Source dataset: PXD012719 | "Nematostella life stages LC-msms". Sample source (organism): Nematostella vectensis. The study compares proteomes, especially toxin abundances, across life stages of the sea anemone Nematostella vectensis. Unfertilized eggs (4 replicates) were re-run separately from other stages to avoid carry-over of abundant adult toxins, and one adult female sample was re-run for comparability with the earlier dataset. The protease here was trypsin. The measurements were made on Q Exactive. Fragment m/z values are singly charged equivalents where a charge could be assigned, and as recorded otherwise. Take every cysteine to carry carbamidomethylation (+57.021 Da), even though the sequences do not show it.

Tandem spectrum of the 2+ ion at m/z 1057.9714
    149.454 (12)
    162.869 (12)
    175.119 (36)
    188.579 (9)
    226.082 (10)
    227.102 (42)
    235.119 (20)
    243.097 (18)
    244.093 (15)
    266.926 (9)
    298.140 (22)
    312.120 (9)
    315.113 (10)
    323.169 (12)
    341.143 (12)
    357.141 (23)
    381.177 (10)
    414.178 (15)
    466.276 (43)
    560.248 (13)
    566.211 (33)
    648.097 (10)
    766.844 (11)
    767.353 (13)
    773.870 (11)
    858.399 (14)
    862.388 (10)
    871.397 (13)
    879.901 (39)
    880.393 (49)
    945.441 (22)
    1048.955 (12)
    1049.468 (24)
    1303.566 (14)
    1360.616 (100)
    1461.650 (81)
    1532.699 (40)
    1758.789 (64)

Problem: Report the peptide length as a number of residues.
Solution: Residues: 19.

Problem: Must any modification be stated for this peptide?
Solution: Yes. Reportable: acetylation on the N-terminus.

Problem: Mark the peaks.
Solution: 1360.616 [y12], 1461.650 [y13], 1758.789 [y16], 466.276 [y3], 227.102 [internal PE], 1532.699 [y14], 879.901 [y16^2], 175.119 [y1], 566.211 [b5-NH3], 1049.468 [precursor-NH3^2], 357.141 [b3], 298.140 [internal PEA], 945.441 [y8], 243.097 [b2], 244.093 [internal EN], 1303.566 [y11], 858.399 [y7], 871.397 [y16-NH3^2], 1048.955 [precursor-H2O^2], 341.143 [internal ENP], 766.844 [y14^2], 226.082 [internal EN-H2O]

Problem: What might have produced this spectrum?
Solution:
#1 (+42.01)-AENPEATGTQESGGYDYKR | 99%